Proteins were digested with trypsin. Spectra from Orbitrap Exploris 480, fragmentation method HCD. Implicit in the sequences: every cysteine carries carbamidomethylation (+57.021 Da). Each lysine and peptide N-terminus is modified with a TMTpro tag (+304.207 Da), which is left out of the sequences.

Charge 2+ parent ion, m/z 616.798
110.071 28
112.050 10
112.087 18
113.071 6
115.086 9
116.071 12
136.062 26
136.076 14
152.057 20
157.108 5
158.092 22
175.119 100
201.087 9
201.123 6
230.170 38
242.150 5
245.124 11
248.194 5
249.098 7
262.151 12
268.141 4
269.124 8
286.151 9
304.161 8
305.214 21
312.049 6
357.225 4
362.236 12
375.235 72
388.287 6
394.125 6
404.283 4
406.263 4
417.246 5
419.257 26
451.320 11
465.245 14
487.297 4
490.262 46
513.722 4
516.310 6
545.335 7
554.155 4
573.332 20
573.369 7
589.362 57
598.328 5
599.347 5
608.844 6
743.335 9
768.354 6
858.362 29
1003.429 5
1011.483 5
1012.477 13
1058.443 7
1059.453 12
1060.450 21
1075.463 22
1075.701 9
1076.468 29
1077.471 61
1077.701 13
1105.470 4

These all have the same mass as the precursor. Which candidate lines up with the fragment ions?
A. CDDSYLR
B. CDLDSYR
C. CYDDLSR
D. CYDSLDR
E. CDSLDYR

Pick C, CYDDLSR. The matched b and y ions number 3 for A, 3 for B, 8 for C, 5 for D and 3 for E.

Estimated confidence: 0.99
Assigned peaks: 175.119 [y1] | 262.151 [y2] | 375.235 [y3] | 490.262 [y4] | 768.354 [y6] | 465.245 [b1] | 743.335 [b3] | 858.362 [b4] | 157.108 [y1-H2O] | 158.092 [y1-NH3] | 245.124 [y2-NH3] | 357.225 [y3-H2O] | 394.125 [int(YDD)] | 112.087 [imm. R-NH3] | 136.076 [imm. Y] | 305.214 [intact tag]